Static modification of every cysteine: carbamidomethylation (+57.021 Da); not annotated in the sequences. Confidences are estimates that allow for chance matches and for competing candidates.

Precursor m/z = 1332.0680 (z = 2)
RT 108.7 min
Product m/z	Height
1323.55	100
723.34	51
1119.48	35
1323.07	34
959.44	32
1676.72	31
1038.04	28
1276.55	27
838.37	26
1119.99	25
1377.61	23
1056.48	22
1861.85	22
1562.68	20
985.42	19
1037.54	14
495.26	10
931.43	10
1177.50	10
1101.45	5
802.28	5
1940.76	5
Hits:
1. YFDSSSDGKNGQTGYAFDNNGGYAK [90%]
Modifications: none
Elemental formula: C115H159N31O43
Calculated monoisotopic mass: 2662.1208 Da
Intensity explained: 80%
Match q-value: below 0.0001
Organism: Pseudomonas putida
Neutral mass: 2662.121 Da
Order not shown by the fragments: Y1-D3, S4-D7, G8-K9, G11-Q12, G14-Y15, G21-K25
Marked peaks: y5 = 495.26; y7 = 723.34; y8 = 838.37; y9 = 985.42; y10 = 1056.48; y12 = 1276.55; y13 = 1377.61; y15 = 1562.68; y16 = 1676.72; y18 = 1861.85; y18++ = 931.43; y22++ = 1119.48; b7 = 802.28; b10 = 1101.45; b18 = 1940.76; precursor-H2O++ = 1323.07; precursor-NH3++ = 1323.55

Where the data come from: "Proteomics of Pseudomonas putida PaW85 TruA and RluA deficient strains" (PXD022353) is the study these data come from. Species sampled: Pseudomonas putida KT2440. The sample: strain: PaW85 (KT2440 isogenic); material: whole cells; genotype: rluA deletion; medium: M9 glucose + casamino acids; time: mid-log phase. enzyme=trypsin. Spectra from LTQ Orbitrap XL.